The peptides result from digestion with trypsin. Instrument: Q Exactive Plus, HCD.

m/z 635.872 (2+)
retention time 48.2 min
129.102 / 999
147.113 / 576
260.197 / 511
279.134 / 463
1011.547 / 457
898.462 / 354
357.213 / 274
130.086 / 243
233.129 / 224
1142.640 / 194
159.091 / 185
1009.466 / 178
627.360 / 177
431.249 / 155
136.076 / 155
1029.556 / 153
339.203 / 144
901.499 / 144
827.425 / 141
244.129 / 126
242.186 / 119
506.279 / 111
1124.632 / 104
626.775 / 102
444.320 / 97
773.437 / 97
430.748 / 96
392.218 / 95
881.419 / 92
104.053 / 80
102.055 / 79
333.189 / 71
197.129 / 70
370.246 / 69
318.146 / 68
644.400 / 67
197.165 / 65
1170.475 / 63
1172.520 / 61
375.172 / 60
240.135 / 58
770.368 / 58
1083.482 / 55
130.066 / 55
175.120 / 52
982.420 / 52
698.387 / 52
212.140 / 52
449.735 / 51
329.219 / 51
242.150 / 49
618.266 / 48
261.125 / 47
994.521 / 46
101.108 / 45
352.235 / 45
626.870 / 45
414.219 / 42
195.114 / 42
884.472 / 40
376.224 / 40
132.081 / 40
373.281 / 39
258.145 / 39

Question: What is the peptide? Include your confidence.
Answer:
1. KLQQEAEAIIK [99%]

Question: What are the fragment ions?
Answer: 129.102 (y1-18) | 147.113 (y1) | 260.197 (y2) | 1011.547 (b9) | 898.462 (b8) | 130.086 (y1-17) | 1142.640 (y10) | 627.360 (precursor-17^2) | 1029.556 (y9) | 901.499 (y8) | 827.425 (b7) | 242.186 (b2) | 506.279 (b9^2) | 1124.632 (b10) | 444.320 (y4) | 773.437 (y7) | 102.055 (imm E) | 370.246 (b3) | 644.400 (y6) | 698.387 (b6) | 449.735 (b8^2) | 242.150 (internal LQ) | 994.521 (b9-17) | 101.108 (a1) | 352.235 (b3-18) | 626.870 (precursor-18^2) | 414.219 (b7^2) | 884.472 (y8-17) | 373.281 (y3)

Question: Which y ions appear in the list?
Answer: y1, y2, y3, y4, y6, y7, y8, y9 and y10.

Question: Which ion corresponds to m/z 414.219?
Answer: At m/z 414.219: b7^2, corresponding to the first 7 residues (KLQQEAE), charge 2+.

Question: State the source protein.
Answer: ATP synthase subunit b', chloroplastic (AXG93_3911s1640, A0A176W4E8), residues 244 to 254 (shared; other genes: 1).

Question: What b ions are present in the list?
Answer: b2, b3, b6, b7, b8, b9 and b10.